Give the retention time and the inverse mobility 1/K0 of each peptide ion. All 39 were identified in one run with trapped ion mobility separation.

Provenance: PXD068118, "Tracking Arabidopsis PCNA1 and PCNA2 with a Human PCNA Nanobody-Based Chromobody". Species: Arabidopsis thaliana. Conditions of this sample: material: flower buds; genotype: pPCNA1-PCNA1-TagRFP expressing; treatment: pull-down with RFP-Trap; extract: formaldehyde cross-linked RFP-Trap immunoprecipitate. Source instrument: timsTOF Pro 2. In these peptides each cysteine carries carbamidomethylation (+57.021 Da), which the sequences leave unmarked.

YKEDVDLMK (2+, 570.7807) RT 20.9 min; 1/K0 = 0.874
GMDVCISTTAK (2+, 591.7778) RT 25.9 min; 1/K0 = 0.877
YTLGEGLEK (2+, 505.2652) RT 27.8 min; 1/K0 = 0.834
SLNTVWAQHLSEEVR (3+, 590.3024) RT 48.8 min; 1/K0 = 0.833
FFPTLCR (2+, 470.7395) RT 42.7 min; 1/K0 = 0.801
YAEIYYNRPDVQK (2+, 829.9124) RT 22.8 min; 1/K0 = 1.081
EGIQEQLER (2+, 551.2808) RT 20.1 min; 1/K0 = 0.845
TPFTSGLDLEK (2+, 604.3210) RT 44.0 min; 1/K0 = 0.930
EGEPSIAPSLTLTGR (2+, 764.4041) RT 49.0 min; 1/K0 = 0.985
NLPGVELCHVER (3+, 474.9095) RT 33.3 min; 1/K0 = 0.790
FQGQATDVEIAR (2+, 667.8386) RT 24.1 min; 1/K0 = 0.969
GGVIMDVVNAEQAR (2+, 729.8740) RT 46.3 min; 1/K0 = 0.969
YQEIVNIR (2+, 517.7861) RT 30.3 min; 1/K0 = 0.865
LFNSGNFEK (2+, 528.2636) RT 26.2 min; 1/K0 = 0.843
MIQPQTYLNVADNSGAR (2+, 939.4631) RT 47.5 min; 1/K0 = 1.087
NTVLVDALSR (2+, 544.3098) RT 41.4 min; 1/K0 = 0.847
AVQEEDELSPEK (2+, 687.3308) RT 16.6 min; 1/K0 = 0.948
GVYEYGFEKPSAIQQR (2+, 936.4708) RT 32.7 min; 1/K0 = 1.149
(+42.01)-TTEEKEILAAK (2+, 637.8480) RT 29.8 min; 1/K0 = 0.950
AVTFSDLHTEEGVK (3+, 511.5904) RT 29.7 min; 1/K0 = 0.794
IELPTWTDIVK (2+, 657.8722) RT 71.2 min; 1/K0 = 0.952
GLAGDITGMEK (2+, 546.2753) RT 32.2 min; 1/K0 = 0.840
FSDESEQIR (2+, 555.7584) RT 15.2 min; 1/K0 = 0.855
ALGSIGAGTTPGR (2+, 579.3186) RT 21.6 min; 1/K0 = 0.875
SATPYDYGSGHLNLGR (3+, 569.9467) RT 31.3 min; 1/K0 = 0.863
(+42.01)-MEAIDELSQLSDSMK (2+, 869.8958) RT 78.8 min; 1/K0 = 1.150
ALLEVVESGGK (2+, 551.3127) RT 40.6 min; 1/K0 = 0.859
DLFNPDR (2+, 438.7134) RT 28.7 min; 1/K0 = 0.769
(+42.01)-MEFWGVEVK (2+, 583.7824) RT 74.8 min; 1/K0 = 0.893
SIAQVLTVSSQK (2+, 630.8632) RT 39.0 min; 1/K0 = 0.955
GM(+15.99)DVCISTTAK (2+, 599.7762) RT 16.3 min; 1/K0 = 0.883
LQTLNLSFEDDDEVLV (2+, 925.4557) RT 75.3 min; 1/K0 = 1.123
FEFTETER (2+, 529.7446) RT 26.2 min; 1/K0 = 0.863
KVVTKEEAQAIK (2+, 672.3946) RT 11.8 min; 1/K0 = 0.951
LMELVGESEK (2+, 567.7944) RT 32.2 min; 1/K0 = 0.870
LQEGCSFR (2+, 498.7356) RT 15.0 min; 1/K0 = 0.816
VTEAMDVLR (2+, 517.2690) RT 33.0 min; 1/K0 = 0.844
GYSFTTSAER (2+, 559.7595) RT 20.1 min; 1/K0 = 0.867
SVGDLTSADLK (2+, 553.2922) RT 28.0 min; 1/K0 = 0.851